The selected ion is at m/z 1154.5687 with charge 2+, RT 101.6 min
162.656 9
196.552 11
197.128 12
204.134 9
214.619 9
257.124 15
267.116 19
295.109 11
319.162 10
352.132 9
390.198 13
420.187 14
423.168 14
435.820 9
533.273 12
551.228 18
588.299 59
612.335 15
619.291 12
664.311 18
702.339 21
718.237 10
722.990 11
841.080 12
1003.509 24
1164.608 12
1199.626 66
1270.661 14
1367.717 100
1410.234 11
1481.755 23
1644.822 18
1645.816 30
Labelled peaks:
204.13  y2+
319.16  y3+
1644.82  y14+
551.23  b4+
664.31  b5+
1645.82  y14+ isotope
Assignment: C(+57.02)FSRLDWPVRTLSFSHDGK - toss-up
Observed mass: 2307.123 Da

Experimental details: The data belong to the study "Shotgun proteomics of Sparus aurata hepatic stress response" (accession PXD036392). organism=Sparus aurata. Sample conditions: material: liver; trial: net handling; time: 45 days. Enzyme used for proteolysis: trypsin. Instrument = Q Exactive.